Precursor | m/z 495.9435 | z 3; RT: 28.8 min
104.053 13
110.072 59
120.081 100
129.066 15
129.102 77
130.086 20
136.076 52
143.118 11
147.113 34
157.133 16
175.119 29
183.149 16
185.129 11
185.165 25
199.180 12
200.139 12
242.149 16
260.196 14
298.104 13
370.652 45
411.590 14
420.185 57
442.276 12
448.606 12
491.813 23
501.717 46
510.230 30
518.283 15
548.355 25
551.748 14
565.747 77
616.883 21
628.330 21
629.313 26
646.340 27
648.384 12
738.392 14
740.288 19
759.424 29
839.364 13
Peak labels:
mz,ion
129.10,y1-H2O
130.09,y1-NH3
147.11,y1
260.20,y2
518.28,y4
628.33,b5
629.31,y5-NH3
646.34,y5
759.42,y6
Candidate sequences:
1. EKEIQVLQEELK 99%
Modifications: none; Formula: C65H112N16O23; Calculated mass: 1484.8086 Da; Error: +0.0 ppm; Bonds covered: 6 of 11; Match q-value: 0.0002; Protein: Annexin (PMEA_00013081, A0AAU9WXR4); Neutral mass: 1484.809 Da; Order not shown by the fragments: E1-Q5

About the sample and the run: Species of origin: Pocillopora acuta. Experimental condition: material: whole larvae (pool of 10); time: stage 4 settler. Protease used: trypsin. Spectra from Q Exactive HF, fragmentation method HCD.